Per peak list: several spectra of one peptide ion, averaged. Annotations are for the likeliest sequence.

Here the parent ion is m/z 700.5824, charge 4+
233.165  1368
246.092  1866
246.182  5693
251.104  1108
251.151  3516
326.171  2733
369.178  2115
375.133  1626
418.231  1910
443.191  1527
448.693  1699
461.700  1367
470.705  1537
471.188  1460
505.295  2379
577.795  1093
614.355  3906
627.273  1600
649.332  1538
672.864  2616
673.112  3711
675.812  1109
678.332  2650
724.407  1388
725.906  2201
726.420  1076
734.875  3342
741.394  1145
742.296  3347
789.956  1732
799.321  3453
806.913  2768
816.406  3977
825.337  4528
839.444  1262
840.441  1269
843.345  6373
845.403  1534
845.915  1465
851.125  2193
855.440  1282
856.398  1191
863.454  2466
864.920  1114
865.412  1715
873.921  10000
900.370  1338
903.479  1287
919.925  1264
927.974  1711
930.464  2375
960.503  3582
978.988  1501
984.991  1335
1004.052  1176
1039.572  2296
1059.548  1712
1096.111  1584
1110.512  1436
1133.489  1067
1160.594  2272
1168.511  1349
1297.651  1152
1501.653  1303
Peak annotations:
246.18 → y2
418.23 → y4
614.36 → y6
903.48 → y9
960.50 → y10
577.80 → y11²⁺
678.33 → y13²⁺
734.88 → y14²⁺
816.41 → y15²⁺
873.92 → y16²⁺
930.46 → y17²⁺
978.99 → y18²⁺
471.19 → b4
627.27 → b6
742.30 → b7
843.35 → b8
470.71 → b9²⁺
1168.51 → b11
864.92 → y16-H2O²⁺
865.41 → y16-NH3²⁺
825.34 → b8-H2O
461.70 → b9-H2O²⁺
443.19 → a4
326.17 → int PID
369.18 → int PVGD
ID: MAMHGVDTPIDYLNSH[+57.0215]GTSTPVGDVK, probability 99%
Modifications: carbamidomethylation on H16
Molecular formula: C119H187N33O41S2
Calculated monoisotopic mass: 2798.3004 Da
Bond coverage: 15 of 25
Order not shown by the fragments: M1-H4, G5-V6, N14-S15, T18-T20, P21-V22, G23-D24, V25-K26

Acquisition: In terms of species, the sample is from Escherichia coli. Frag. method: HCD.